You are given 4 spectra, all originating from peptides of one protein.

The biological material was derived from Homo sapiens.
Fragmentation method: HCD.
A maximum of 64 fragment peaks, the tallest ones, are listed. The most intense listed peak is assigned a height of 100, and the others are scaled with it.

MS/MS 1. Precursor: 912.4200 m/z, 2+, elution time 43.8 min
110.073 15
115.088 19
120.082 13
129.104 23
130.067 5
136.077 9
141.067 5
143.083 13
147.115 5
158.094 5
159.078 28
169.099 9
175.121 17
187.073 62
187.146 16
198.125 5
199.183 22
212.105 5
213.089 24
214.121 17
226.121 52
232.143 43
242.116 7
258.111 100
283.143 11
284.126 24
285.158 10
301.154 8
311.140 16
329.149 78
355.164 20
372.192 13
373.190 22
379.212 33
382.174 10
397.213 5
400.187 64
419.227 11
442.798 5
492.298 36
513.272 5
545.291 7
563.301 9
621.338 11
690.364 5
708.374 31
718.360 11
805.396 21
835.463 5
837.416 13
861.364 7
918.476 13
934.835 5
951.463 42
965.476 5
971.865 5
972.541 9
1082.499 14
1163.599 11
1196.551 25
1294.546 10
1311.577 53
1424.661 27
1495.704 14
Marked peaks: y(1)+ = 175.121, y(2)+ = 232.143, y(3)+ = 379.212, y(4)+ = 492.298, y(5)+ = 621.338, y(6)+ = 708.374, y(7)+ = 837.416, y(8)+ = 951.463, y(9)+ = 1082.499, y(10)+ = 1196.551, y(11)+ = 1311.577, y(12)+ = 1424.661, y(13)+ = 1495.704, b(2)+ = 187.073, b(3)+ = 258.111, b(4)+ = 329.149, b(5)+ = 400.187, b(6)+ = 513.272, y(1)-NH3+ = 158.094, y(6)-H2O+ = 690.364, y(11)-NH3+ = 1294.546, b(4)-H2O+ = 311.140, b(5)-H2O+ = 382.174, a(2)+ = 159.078, a(4)+ = 301.154, a(5)+ = 372.192, internal AA-CO = 115.088, internal AA = 143.083, internal AAA = 214.121, internal AAAA = 285.158, imm F = 120.082
Assignment: DAAAAIDNMNESELFGR
Confidence in the match: firm, 99%

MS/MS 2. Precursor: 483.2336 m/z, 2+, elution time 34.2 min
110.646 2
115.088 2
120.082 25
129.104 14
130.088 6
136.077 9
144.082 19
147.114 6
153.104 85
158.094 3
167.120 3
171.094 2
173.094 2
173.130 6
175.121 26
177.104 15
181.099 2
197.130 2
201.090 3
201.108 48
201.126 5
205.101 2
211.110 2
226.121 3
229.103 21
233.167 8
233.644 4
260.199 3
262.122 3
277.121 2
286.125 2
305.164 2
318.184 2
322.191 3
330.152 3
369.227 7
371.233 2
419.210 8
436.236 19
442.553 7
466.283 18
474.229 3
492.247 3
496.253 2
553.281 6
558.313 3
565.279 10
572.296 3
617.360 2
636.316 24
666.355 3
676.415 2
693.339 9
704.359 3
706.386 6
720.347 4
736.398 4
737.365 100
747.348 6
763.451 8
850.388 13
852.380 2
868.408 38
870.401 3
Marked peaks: y(1)+ = 175.121, y(2)+ = 322.191, y(3)+ = 436.236, y(4)+ = 565.279, y(5)+ = 636.316, y(6)+ = 737.365, y(7)+ = 868.408, b(2)+ = 229.103, b(3)+ = 330.152, y(1)-NH3+ = 158.094, y(2)-NH3+ = 305.164, y(3)-NH3+ = 419.210, a(2)+ = 201.108, prec-H2O++ = 474.229, internal TA = 173.094, internal AE = 201.090, internal NF = 262.122, imm F = 120.082
Assignment: PMTAENFR
Confidence in the match: firm, 99%

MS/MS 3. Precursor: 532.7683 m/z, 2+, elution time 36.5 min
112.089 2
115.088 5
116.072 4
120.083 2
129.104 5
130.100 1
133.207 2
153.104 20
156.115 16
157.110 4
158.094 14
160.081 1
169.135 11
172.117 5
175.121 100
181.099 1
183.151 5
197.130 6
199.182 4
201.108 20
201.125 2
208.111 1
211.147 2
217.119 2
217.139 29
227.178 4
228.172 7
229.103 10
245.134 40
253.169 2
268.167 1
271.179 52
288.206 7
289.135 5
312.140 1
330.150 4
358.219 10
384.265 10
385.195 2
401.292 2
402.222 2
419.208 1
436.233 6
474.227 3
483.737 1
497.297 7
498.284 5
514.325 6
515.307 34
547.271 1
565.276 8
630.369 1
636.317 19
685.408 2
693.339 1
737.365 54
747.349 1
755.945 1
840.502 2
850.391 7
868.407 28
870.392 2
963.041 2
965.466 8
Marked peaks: y(1)+ = 175.121, y(3)+ = 436.233, y(4)+ = 565.276, y(5)+ = 636.317, y(6)+ = 737.365, y(7)+ = 868.407, y(8)+ = 965.466, b(2)+ = 197.130, y(1)-H2O+ = 157.110, y(1)-NH3+ = 158.094, y(3)-NH3+ = 419.208, y(4)-H2O+ = 547.271, y(7)-H2O+ = 850.391, y(8)-H2O++ = 474.227, a(2)+ = 169.135, internal PM-CO = 201.108, internal PM = 229.103, internal PMT-H2O = 312.140, internal PMT = 330.150, imm R-NH3 = 112.089, imm F = 120.083
Assignment: VPMTAENFR
Confidence in the match: firm, 99%

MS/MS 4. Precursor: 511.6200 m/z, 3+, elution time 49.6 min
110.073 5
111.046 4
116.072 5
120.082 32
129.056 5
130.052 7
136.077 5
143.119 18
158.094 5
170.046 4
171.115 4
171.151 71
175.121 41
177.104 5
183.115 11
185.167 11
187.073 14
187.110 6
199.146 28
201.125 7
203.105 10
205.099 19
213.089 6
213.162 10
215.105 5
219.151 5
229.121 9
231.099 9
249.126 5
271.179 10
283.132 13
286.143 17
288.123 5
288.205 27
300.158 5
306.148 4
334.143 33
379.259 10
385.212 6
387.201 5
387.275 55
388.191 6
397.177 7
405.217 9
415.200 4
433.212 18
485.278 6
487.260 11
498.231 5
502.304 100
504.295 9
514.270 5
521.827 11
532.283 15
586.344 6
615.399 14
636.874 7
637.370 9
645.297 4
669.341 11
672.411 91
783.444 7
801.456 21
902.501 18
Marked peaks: y(1)+ = 175.121, y(2)+ = 288.205, y(3)+ = 387.275, y(4)+ = 502.304, y(6)+ = 672.411, y(7)+ = 801.456, y(8)+ = 902.501, b(2)+ = 199.146, b(5)+ = 532.283, y(1)-NH3+ = 158.094, y(2)-NH3+ = 271.179, y(4)-NH3+ = 485.278, y(7)-H2O+ = 783.444, b(5)-H2O+ = 514.270, a(2)+ = 171.151, internal GL-CO = 143.119, internal GL = 171.115, internal FG-CO = 177.104, internal VT-H2O = 183.115, internal VL-CO = 185.167, internal GE = 187.073, internal DV-CO = 187.110, internal VT = 201.125, internal TE-CO = 203.105, internal FG = 205.099, internal TE-H2O = 213.089, internal VL = 213.162, internal DV = 215.105, internal EV = 229.121, internal TE = 231.099, internal GEV = 286.143, internal TEG = 288.123, internal EGL = 300.158, internal FGE = 334.143, internal GLDV = 385.212, internal VFGE = 433.212, imm F = 120.082
Assignment: VVFGEVTEGLDVLR
Confidence in the match: firm, 99%

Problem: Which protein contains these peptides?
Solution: Peptidyl-prolyl cis-trans isomerase E (PPIE, Q9UNP9).

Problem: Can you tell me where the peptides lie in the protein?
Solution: DAAAAIDNMNESELFGR (59-75), VPMTAENFR (165-173), PMTAENFR (166-173), VVFGEVTEGLDVLR (263-276).

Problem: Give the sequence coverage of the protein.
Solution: 40 of 301 residues covered (13%).